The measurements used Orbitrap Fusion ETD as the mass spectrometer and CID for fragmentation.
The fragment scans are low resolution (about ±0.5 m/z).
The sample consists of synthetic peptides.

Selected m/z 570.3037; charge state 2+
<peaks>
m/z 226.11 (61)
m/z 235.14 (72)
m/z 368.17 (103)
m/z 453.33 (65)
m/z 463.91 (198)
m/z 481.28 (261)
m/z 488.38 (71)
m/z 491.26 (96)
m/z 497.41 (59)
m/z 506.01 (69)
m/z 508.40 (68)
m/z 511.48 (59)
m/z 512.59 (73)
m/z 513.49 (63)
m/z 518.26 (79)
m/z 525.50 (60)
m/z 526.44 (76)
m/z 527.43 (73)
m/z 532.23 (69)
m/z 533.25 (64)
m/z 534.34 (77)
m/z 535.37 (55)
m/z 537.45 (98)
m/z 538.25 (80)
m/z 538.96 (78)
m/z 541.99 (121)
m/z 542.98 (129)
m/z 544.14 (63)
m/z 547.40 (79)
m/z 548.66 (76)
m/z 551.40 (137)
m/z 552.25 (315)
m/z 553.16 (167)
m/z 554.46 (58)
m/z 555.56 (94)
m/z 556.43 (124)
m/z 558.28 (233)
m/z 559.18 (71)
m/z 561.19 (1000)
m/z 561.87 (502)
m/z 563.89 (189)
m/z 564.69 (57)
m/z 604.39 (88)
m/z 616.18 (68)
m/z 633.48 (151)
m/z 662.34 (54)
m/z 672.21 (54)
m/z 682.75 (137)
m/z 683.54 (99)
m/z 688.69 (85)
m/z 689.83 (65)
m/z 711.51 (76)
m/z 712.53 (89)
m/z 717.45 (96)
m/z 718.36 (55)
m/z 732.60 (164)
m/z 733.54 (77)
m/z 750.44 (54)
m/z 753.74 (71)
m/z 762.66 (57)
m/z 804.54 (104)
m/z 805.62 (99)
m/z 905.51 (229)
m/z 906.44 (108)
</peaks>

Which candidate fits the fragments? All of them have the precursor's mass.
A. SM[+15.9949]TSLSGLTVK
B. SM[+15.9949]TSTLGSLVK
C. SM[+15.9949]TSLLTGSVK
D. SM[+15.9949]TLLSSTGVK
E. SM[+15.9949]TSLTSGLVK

C - SM[+15.9949]TSLLTGSVK. Ion matches (b and y): 7 for A, 7 for B, 9 for C, 7 for D and 7 for E.

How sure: 0.99
Peaks accounted for:
235.14: b2
491.26: y5
518.26: b5-H2O
561.19: p-H2O 2+
604.39: y6
717.45: y7
718.36: y7 isotope
750.44: b7
804.54: y8
905.51: y9
906.44: y9 isotope